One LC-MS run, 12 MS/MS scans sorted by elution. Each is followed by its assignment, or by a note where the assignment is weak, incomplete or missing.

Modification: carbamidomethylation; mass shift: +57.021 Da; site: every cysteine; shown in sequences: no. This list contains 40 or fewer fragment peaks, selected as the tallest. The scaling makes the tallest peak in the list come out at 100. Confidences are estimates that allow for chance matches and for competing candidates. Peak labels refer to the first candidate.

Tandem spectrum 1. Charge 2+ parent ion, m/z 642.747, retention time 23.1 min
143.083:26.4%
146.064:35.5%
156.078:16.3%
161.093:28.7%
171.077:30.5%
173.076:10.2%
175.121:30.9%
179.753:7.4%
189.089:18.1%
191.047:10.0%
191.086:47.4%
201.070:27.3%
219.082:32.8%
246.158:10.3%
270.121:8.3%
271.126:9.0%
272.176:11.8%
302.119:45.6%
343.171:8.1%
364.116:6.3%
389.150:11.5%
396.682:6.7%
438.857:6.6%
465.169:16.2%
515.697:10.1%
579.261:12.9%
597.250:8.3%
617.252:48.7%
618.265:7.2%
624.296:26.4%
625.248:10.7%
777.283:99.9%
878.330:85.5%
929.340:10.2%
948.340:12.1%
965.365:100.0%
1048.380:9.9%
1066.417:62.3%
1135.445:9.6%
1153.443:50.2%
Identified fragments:
ion	m/z
y1	175.121
y2	246.158
y3	343.171
y5	617.252
y6	777.283
y7	878.330
y8	965.365
y9	1066.417
y10	1153.443
b2	219.082
y8-NH3	948.340
y10-H2O	1135.445
b2-H2O	201.070
b3-H2O	302.119
b4-H2O	389.150
a2	191.086
internal ST-CO	161.093
internal ST-H2O	171.077
internal ST	189.089
Proposed peptide: MSTSTCNCN(-nh3)AR
P(correct): 50%
Close rivals: MSTSTCN(-nh3)CNAR, probability 25%
Observed mass: 1283.479 Da

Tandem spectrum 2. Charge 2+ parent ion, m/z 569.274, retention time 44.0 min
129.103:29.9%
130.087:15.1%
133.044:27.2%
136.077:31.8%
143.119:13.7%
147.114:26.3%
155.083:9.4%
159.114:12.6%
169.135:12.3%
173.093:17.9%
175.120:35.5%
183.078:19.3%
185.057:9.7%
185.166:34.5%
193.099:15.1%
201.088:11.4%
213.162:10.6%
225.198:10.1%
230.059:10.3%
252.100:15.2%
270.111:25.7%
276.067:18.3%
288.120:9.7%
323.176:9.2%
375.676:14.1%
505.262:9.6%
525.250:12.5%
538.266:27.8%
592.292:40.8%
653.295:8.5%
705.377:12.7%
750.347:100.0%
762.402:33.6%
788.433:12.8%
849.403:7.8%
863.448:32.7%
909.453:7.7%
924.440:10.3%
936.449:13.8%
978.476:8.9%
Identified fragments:
ion	m/z
y1	175.120
y4	538.266
y5	653.295
y6	750.347
y6(2+)	375.676
y8	936.449
b2	201.088
b3	288.120
b2-H2O	183.078
b3-H2O	270.111
a2	173.093
Y immonium	136.077
Proposed peptide: EASVPDAYER as its M+1 isotope
P(correct): 90%
Backbone bonds with an ion: 6 of 9
Observed mass: 1136.533 Da (M+1 peak)

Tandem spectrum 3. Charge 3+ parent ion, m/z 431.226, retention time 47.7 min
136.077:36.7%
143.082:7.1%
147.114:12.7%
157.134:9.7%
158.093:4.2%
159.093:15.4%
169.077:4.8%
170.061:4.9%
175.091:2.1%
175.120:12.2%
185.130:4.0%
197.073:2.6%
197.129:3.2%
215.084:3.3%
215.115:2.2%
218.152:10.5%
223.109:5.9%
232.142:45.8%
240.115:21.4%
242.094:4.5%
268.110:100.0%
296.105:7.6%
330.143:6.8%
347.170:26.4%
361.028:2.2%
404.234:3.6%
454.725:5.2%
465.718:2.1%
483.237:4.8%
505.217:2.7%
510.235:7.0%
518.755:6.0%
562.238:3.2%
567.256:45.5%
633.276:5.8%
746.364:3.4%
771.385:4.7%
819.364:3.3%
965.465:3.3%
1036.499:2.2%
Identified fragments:
ion	m/z
y1	147.114
y2	218.152
y3	404.234
y7	771.385
y8(2+)	454.725
y9	965.465
y9(2+)	483.237
y10	1036.499
y10(2+)	518.755
b2	143.082
W immonium	159.093
Proposed peptide: AAIAGHD(-h2o)GNVWAK
P(correct): 80%
Observed mass: 1290.656 Da

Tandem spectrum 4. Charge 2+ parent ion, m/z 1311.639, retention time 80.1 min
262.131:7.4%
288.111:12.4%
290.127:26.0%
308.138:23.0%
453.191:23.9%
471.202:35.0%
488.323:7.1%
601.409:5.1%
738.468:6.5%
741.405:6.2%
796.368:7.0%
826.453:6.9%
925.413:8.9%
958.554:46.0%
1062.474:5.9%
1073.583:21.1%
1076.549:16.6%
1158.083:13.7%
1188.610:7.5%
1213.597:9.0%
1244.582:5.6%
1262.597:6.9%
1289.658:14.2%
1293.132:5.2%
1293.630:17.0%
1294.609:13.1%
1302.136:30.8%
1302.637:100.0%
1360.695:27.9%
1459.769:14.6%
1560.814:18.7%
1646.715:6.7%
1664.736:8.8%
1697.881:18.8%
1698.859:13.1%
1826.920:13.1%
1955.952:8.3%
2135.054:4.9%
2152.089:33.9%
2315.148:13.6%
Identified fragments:
ion	m/z
y4	488.323
y5	601.409
y6	738.468
y8	958.554
y9	1073.583
y10	1188.610
y11	1289.658
y12	1360.695
y13	1459.769
y14	1560.814
y15	1697.881
y16	1826.920
y17	1955.952
y19	2152.089
y19(2+)	1076.549
y20	2315.148
y20(2+)	1158.083
b2	308.138
b3	471.202
b6	796.368
b7	925.413
b8	1062.474
b10	1262.597
b14	1664.736
y19-NH3	2135.054
y21-NH3(2+)	1213.597
b2-H2O	290.127
b3-H2O	453.191
b10-H2O	1244.582
b14-H2O	1646.715
parent-H2O(2+)	1302.637
Proposed peptide: (ac)-HQYPVEEHTVATDDGYHLTVLR
P(correct): 90%
Backbone bonds with an ion: 15 of 21
Observed mass: 2621.263 Da

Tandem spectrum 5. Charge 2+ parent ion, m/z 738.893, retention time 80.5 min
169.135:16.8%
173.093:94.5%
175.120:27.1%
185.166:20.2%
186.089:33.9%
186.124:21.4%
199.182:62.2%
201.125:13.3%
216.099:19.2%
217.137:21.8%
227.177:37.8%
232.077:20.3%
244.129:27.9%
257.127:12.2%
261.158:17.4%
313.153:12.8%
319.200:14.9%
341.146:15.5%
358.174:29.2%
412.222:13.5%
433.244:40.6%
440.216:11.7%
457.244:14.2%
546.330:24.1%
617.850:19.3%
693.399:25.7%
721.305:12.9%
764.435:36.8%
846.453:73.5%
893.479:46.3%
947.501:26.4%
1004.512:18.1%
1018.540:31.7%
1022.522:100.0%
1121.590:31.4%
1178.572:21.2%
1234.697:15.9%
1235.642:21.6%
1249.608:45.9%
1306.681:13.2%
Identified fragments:
ion	m/z
y1	175.120
y7	846.453
y8	947.501
y9	1018.540
y10	1178.572
y11	1249.608
b2	227.177
a2	199.182
Proposed peptide: IIACATPTVTWSR as its M+1 isotope
P(correct): 99%
Backbone bonds with an ion: 6 of 12
Observed mass: 1475.771 Da (M+1 peak)

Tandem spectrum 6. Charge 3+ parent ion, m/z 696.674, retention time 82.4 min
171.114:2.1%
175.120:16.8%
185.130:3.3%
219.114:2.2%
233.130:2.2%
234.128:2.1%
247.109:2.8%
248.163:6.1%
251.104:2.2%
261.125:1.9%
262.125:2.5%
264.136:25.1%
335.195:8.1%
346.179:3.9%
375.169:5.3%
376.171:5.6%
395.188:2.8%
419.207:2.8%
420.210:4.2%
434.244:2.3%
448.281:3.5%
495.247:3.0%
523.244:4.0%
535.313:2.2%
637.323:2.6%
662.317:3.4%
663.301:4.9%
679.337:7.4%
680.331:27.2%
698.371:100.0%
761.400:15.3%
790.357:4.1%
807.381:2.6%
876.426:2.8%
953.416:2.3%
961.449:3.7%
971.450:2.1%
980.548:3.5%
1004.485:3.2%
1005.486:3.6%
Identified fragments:
ion	m/z
y1	175.120
y6	761.400
y7	876.426
y8	1004.485
b8	807.381
b8-NH3	790.357
b8-H2O(2+)	395.188
b9-NH3	953.416
y8 13C	1005.486
Proposed peptide: QAAEHAAQYLQDPNFLDR as its M+1 isotope
P(correct): 90%
Backbone bonds with an ion: 5 of 17
Observed mass: 2087.000 Da (M+1 peak)

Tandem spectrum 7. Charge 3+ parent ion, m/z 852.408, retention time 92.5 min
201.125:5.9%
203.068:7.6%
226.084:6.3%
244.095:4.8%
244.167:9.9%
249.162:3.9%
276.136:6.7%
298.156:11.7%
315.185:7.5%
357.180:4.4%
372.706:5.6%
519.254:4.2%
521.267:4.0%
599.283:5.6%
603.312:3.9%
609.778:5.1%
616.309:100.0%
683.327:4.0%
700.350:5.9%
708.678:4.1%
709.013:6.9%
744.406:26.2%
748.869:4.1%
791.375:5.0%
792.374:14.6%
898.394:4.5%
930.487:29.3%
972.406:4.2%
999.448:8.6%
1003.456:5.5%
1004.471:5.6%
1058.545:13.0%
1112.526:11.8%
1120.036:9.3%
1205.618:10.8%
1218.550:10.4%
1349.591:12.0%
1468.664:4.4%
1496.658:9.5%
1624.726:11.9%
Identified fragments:
ion	m/z
y4	519.254
y5	616.309
y6	744.406
y6(2+)	372.706
y7	930.487
y8	1058.545
y9	1205.618
y9(2+)	603.312
y18(2+)	1120.036
b2	203.068
b7	791.375
b9	1003.456
b11	1218.550
b11(2+)	609.778
b12	1349.591
b13	1496.658
b14	1624.726
y5-NH3	599.283
y8-NH3(2+)	521.267
a13	1468.664
internal SL	201.125
internal FQ	276.136
internal WK	315.185
b7 13C	792.374
Proposed peptide: DSLN(deam)GFRPDNTMFQWKPSQER as its M+1 isotope
P(correct): 90%
Backbone bonds with an ion: 11 of 20
Observed mass: 2554.202 Da (M+1 peak)

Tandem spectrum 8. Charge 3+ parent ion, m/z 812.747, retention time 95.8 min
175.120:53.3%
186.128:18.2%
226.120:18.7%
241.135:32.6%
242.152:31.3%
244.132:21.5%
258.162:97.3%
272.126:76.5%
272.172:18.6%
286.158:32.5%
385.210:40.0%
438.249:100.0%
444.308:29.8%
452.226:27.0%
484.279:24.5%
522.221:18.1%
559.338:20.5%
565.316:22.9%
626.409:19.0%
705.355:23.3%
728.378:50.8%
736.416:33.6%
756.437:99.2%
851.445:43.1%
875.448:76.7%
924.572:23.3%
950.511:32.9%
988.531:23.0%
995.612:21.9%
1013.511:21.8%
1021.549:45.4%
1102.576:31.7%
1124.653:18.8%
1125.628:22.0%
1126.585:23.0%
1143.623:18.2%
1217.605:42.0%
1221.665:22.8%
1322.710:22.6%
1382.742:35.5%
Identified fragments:
ion	m/z
y4	438.249
y7	736.416
y8	851.445
y9	950.511
y10	1021.549
y12	1221.665
y13	1322.710
b2	286.158
a2	258.162
internal VDG	272.126
internal PVTS	385.210
Proposed peptide: WVTAGETDGPVTSLAVDGLQPGHK as its M+1 isotope
P(correct): 90%
Backbone bonds with an ion: 8 of 23
Observed mass: 2435.219 Da (M+1 peak)

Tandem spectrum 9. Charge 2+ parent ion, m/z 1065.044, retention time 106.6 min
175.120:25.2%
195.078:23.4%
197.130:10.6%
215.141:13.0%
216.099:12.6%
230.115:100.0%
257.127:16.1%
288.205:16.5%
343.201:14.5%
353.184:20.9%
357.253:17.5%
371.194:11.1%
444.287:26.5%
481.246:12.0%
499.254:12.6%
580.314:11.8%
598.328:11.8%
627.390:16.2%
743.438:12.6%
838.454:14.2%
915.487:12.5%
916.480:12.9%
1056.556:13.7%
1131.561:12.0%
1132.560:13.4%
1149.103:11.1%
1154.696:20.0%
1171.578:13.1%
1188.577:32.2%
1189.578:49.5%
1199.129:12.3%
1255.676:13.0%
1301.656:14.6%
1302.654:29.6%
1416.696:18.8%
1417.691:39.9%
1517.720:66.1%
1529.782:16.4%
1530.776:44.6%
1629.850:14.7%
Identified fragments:
ion	m/z
y1	175.120
y2	288.205
y5	627.390
y8	915.487
y10	1131.561
y11	1188.577
y12	1301.656
y13	1416.696
y14	1529.782
b3	371.194
b4	499.254
b5	598.328
b3-H2O	353.184
b4-H2O	481.246
b5-H2O	580.314
a2	215.141
a3	343.201
y10 13C	1132.560
y11 13C	1189.578
y12 13C	1302.654
y13 13C	1417.691
y14 13C	1530.776
Proposed peptide: ELQQVIDLGSEGCAPLEIR as its M+2 isotope
P(correct): 90%
Backbone bonds with an ion: 11 of 18
Observed mass: 2128.073 Da (M+2 peak)

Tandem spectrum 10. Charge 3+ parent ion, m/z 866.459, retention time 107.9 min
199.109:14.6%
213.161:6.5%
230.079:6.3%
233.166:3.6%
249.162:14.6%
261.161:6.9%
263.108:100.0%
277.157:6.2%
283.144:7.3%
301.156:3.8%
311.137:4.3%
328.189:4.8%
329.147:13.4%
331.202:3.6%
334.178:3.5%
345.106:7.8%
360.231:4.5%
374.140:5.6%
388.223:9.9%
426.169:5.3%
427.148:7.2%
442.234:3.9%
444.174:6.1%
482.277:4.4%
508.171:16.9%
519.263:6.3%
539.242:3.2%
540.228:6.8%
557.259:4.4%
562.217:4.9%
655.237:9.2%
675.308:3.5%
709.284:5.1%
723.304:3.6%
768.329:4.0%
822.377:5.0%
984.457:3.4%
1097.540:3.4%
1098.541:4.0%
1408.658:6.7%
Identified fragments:
ion	m/z
y3	331.202
y4	388.223
y5	519.263
y13	1408.658
b9(2+)	482.277
Proposed peptide: KPVALLM(ox)HGLLGSADDW(diox)LLMGPSK
P(correct): 30%
Observed mass: 2596.355 Da

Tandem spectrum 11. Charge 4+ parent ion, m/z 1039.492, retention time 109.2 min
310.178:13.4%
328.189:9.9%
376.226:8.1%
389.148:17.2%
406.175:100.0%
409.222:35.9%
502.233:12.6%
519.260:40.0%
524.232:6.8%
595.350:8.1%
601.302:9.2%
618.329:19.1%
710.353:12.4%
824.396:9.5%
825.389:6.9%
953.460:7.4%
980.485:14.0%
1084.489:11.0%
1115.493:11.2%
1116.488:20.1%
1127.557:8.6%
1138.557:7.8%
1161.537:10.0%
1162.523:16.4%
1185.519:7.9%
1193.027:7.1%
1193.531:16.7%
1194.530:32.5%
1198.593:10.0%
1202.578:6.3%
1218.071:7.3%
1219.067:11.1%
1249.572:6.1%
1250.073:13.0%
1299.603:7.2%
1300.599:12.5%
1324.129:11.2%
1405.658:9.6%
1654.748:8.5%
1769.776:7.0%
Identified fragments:
ion	m/z
y13(3+)	502.233
y21(2+)	1138.557
y22(2+)	1202.578
b3	328.189
y10-NH3	1115.493
b3-H2O	310.178
b6-H2O	595.350
Proposed peptide: (ac)-ALTITAYYDEYYNQQNSGILTDATDRNDLSPNSETR
P(correct): 30%
Observed mass: 4153.939 Da

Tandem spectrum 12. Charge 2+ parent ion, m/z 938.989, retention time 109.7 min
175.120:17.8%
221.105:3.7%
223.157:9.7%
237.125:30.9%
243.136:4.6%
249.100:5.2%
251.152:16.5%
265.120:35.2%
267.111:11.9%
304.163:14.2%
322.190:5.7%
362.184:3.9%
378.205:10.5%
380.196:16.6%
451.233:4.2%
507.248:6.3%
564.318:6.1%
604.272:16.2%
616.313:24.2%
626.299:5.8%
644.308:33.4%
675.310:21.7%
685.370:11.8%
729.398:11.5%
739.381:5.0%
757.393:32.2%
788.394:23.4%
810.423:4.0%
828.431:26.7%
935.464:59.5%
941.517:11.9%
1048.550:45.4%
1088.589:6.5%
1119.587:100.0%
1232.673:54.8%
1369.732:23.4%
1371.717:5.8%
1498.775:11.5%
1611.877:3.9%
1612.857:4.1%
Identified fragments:
ion	m/z
y1	175.120
y2	304.163
y5	604.272
y6	675.310
y7	788.394
y8	935.464
y9	1048.550
y10	1119.587
y11	1232.673
y12	1369.732
y12(2+)	685.370
y13	1498.775
b2	265.120
b3	378.205
b4	507.248
b5	644.308
b6	757.393
b7	828.431
b8	941.517
b9	1088.589
b5-H2O	626.299
b6-H2O	739.381
b7-H2O	810.423
a2	237.125
a5	616.313
a6	729.398
internal HL-CO	223.157
internal LE	243.136
internal EH-H2O	249.100
internal HL	251.152
internal EH	267.111
internal HLA	322.190
internal LEH-H2O	362.184
internal LEH	380.196
internal EHLA	451.233
Proposed peptide: TYLEHLAIFLAGNEER as its M+1 isotope
P(correct): 99%
Backbone bonds with an ion: 12 of 15
Observed mass: 1875.963 Da (M+1 peak)

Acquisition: Sample: Bombyx mori. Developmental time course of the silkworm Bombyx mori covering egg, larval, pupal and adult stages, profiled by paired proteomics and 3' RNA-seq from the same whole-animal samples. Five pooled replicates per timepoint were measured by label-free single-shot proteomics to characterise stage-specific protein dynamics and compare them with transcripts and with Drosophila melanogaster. Sample conditions: material: whole animal; time: egg, freshly laid (white); stage: egg. The protease here was trypsin. Which instrument and fragmentation? Orbitrap Exploris 480 and HCD.